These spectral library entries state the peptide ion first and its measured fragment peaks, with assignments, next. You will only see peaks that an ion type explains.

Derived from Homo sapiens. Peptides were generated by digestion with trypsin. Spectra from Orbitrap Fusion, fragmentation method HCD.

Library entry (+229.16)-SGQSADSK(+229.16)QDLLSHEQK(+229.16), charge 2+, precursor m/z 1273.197
230.170(704) "intact tag"
376.275(337) "y1"
502.282(150) "b3"
504.334(480) "y2"
589.313(106) "b4"
633.378(346) "y3"
770.436(376) "y4"
775.379(1000) "b6"
857.468(582) "y5"
886.010(665) "y11^2"
943.523(120) "y12^2"
970.553(270) "y6"
1021.534(194) "b15^2"
1022.552(140) "y14^2"
1083.636(833) "y7"
1085.555(199) "b16^2"
1115.095(133) "y16^2"
1198.662(190) "y8"
1219.668(178) "b8"
1264.191(820) "p-18^2"
1326.721(119) "y9"
1347.729(130) "b9"
1462.754(797) "b10"
1575.844(235) "b11"
1688.922(296) "b12"
1771.004(400) "y11"
1775.957(145) "b13"
1913.008(106) "b14"
Reliability: confident

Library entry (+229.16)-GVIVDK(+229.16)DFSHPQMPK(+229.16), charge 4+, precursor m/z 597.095
110.071(236) "H immonium"
198.124(68) "int(PQ-28)"
226.119(413) "int(PQ)"
230.170(81) "intact tag"
237.168(67) "y2^2"
357.159(137) "int(PQM)"
376.275(143) "y1"
386.260(42) "b2"
406.730(81) "y5-17^2"
415.244(318) "y5^2"
473.328(1000) "y2"
499.345(55) "b3"
519.632(58) "b10^3"
558.316(53) "y10^3"
592.840(43) "p-17^4"
593.368(292) "b7^2"
594.670(197) "b12^3"
604.369(440) "y3"
638.351(52) "b13^3"
666.901(154) "b8^2"
701.413(125) "b9-18^2"
710.417(469) "b9^2"
713.440(110) "b5"
715.398(69) "y4-17"
732.429(99) "y4"
769.941(127) "b10-18^2"
778.946(678) "b10^2"
829.481(225) "y5"
Reliability: confident